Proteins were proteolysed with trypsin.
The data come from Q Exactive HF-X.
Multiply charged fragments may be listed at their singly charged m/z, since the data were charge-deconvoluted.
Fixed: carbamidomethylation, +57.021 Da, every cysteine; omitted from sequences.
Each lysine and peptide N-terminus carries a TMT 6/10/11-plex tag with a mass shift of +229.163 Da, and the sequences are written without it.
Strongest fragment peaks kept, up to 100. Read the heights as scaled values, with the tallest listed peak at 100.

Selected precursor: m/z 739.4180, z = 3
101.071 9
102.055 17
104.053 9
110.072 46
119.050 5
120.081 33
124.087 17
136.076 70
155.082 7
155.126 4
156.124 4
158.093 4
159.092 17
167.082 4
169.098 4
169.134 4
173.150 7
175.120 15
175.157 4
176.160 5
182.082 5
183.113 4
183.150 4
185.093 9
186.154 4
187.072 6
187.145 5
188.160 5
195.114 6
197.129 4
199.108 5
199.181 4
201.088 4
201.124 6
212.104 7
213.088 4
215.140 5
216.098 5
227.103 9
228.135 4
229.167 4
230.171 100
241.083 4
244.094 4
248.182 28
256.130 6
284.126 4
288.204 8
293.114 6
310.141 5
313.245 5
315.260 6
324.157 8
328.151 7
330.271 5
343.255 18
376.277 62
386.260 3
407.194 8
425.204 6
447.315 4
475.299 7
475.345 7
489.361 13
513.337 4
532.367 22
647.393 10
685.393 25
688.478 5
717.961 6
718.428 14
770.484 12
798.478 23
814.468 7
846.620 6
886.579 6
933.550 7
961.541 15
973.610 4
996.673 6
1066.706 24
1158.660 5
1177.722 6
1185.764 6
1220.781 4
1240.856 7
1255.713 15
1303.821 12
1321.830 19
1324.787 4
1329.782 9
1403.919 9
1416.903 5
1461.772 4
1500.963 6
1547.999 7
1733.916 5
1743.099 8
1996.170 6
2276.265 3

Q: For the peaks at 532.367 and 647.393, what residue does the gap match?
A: That is a gap of 115.026, so it matches aspartate (D) (residue mass 115.027).

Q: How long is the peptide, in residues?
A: 16 residues.

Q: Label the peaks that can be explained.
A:
230.171  cleaved tag
136.076  imm Y
376.277  y1
685.393  b4
798.478  b5
532.367  y3
343.255  b1
102.055  imm E
1255.713  y10
961.541  b6
718.428  y5
770.484  a5
647.393  y4
104.053  imm M
324.157  int PPE
933.550  a6
475.345  y2
328.151  int PET
425.204  int PPET
315.260  a1
310.141  int PET-H2O
1158.660  y9
244.094  int ADG

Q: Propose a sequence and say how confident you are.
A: LMPNLYPPETIADGVK
Certainty: 0.99

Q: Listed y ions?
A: y1, y2, y3, y4, y5, y9 and y10.

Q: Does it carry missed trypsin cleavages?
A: It has none.

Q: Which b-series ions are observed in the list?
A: b1, b4, b5 and b6.

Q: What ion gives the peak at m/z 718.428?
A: The peak at m/z 718.428 comes from y5, that is, the last 5 residues (ADGVK), charge 1+.